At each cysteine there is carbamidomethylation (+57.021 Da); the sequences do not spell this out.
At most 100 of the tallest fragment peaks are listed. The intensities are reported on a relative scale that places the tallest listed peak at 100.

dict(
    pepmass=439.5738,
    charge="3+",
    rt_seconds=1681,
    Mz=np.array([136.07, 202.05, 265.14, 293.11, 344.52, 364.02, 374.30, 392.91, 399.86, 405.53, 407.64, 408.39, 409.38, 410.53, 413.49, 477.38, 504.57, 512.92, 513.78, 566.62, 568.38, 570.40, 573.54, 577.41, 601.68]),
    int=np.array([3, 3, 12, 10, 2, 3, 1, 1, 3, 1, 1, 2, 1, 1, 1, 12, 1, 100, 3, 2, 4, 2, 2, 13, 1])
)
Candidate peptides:
* YEALNRPAQVR 99%
PTMs: none
Molecular formula: C57H93N19O17
Mass error: -0.1 ppm
Intensity explained: 83%
Bonds covered: 3 of 10
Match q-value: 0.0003
Neutral mass: 1315.700 Da
Order not shown by the fragments: A3-R6, P7-R11
Marked peaks:
a2+	265.14
b2+	293.11
y8++ or b4+	477.38
y9++	512.92
y10-H2O++	568.38
y5+	570.40
y10++	577.41

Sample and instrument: Enzymatic digestion was performed using trypsin. Fragments were measured at unit resolution, so match them within 0.5 m/z.